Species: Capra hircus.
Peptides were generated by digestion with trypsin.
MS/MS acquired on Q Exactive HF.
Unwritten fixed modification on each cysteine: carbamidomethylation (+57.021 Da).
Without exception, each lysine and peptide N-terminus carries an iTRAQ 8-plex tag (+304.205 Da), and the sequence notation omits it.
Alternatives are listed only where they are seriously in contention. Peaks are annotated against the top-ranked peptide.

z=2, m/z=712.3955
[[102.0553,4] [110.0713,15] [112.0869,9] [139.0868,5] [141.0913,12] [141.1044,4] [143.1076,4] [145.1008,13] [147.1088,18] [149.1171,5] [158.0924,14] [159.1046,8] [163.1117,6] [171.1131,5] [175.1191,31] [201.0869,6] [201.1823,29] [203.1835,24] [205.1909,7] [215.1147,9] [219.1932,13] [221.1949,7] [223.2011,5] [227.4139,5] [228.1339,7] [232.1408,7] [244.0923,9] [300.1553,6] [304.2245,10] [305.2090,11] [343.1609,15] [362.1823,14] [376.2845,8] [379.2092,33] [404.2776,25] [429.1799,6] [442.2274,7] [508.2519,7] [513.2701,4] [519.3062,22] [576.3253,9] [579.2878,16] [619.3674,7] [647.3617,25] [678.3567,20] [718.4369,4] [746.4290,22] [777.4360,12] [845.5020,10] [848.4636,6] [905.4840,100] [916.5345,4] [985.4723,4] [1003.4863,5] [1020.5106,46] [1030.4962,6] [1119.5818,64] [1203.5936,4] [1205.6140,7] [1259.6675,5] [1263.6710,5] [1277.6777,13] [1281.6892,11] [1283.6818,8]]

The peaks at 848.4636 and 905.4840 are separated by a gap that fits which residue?
The peaks are 57.0204 apart, matching glycine (G) with residue mass 57.0215.

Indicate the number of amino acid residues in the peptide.
The peptide has 11 residues.

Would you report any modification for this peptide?
Nope.

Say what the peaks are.
175.1191 -> y1; 232.1408 -> y2; 379.2092 -> y3; 508.2519 -> y4; 579.2878 -> y5; 678.3567 -> y6; 848.4636 -> y8; 905.4840 -> y9; 1020.5106 -> y10; 404.2776 -> b1; 519.3062 -> b2; 576.3253 -> b3; 647.3617 -> b4; 746.4290 -> b5; 845.5020 -> b6; 916.5345 -> b7; 158.0924 -> y1-17; 215.1147 -> y2-17; 362.1823 -> y3-17; 1003.4863 -> y10-17; 376.2845 -> a1; 619.3674 -> a4; 718.4369 -> a5; 171.1131 -> internal AV; 201.0869 -> internal AE; 228.1339 -> internal GAV; 244.0923 -> internal DGA; 300.1553 -> internal VAE; 343.1609 -> internal DGAV; 102.0553 -> immonium E; 112.0869 -> immonium R-17

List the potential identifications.
VDGAVVAEFGR (confidence 0.99)